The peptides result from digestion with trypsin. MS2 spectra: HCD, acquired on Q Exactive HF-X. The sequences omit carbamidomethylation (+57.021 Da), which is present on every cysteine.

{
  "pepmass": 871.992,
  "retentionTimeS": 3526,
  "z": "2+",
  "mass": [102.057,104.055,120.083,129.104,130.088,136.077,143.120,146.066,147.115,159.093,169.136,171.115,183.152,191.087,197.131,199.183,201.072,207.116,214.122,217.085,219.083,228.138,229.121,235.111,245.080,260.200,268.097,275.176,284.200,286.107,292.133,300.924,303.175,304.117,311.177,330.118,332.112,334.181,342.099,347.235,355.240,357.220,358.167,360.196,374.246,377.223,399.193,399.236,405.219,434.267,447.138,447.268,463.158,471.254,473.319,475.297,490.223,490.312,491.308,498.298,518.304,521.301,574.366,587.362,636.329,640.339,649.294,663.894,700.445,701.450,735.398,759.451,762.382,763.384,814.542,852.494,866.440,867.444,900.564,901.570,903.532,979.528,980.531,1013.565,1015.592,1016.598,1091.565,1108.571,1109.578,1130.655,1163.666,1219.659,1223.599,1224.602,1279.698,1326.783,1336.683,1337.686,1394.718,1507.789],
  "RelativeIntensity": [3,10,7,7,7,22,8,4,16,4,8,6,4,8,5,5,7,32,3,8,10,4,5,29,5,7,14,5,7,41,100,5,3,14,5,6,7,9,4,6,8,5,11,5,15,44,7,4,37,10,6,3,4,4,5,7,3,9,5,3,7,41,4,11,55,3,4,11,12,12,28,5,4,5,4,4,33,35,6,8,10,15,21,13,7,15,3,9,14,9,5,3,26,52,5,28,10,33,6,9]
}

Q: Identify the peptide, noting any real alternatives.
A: DSTLPVNLTDIVTVQK (99%)

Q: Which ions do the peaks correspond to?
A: y(1)-H2O (129.104); y(1)-NH3 (130.088); y(1) (147.115); y(2) (275.176); b(3)-H2O (286.107); b(3) (304.117); y(3)-NH3 (357.220); y(3) (374.246); b(4)-H2O (399.193); y(4) (475.297); y(5) (574.366); y(12)^2+ (663.894); y(8) (903.532); y(9) (1016.598); y(10) (1130.655); y(12) (1326.783)
Probable co-eluting peptide: MSEDDFDSILNVNLK, charge 2, m/z 870.42; its peaks: b(2) (219.083); y(2) (260.200); b(4) (463.158); y(5) (587.362); y(6) (700.445); y(8) (900.564); y(9) (1015.592)